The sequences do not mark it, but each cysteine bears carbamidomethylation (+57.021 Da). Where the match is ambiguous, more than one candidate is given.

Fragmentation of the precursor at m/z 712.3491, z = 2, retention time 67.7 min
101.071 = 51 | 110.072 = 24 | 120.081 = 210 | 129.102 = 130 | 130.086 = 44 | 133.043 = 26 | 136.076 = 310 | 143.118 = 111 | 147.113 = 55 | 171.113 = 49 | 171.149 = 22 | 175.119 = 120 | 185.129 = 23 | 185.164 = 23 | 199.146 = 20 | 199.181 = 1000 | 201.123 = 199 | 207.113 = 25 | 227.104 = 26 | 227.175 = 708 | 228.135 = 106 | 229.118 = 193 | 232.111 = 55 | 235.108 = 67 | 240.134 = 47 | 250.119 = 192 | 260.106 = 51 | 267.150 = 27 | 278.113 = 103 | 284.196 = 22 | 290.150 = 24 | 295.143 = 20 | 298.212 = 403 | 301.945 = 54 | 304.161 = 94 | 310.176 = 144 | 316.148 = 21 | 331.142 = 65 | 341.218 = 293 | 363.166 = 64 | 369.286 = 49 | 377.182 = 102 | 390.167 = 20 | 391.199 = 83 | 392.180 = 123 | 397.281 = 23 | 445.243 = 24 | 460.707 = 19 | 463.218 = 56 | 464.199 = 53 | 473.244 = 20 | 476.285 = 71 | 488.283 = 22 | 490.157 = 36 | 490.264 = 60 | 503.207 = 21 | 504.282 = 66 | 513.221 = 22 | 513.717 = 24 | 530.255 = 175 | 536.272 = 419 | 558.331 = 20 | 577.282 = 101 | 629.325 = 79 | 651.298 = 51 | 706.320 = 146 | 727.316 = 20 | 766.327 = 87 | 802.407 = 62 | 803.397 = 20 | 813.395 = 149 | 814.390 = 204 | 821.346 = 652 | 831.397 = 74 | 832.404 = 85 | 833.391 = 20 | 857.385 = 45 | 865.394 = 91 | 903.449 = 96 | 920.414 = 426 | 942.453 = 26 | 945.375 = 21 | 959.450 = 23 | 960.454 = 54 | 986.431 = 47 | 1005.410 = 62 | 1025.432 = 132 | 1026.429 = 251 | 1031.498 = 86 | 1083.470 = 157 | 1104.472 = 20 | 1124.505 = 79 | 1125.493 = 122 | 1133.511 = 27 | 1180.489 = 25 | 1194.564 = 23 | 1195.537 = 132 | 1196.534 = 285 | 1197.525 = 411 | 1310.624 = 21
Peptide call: ILNYVN[Deamidated]ELCER
Conf.: near certain, 99%
Runners-up: none in contention
Modified residues: deamidation on N6 | Elemental formula: C61H98N16O21S | Monoisotopic mass: 1422.6813 Da | Matched intensity: 48% | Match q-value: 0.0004 | Precursor neutral mass: 1422.684 Da | Stretches of unproven order: none
Marked peaks: 133.043 C(cam) immonium, 136.076 Y immonium, 175.119 y1, 199.181 a2, 227.175 b2, 228.135 int(LN), 250.119 int(NY-CO), 278.113 int(NY), 304.161 y2, 341.218 b3, 377.182 int(NYV), 391.199 int(LNY), 460.707 y7(2+), 464.199 y3, 476.285 a4, 490.264 int(LNYV), 504.282 b4, 577.282 y4, 706.320 y5, 821.346 y6, 920.414 y7, 1083.470 y8, 1180.489 y9-NH3, 1197.525 y9, 1310.624 y10

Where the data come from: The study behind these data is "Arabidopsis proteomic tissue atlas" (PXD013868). This one is from Arabidopsis thaliana. The sample: strain: Columbia-0; genotype: wild type. The digesting enzyme was trypsin. Spectra from Q Exactive HF, fragmentation method HCD.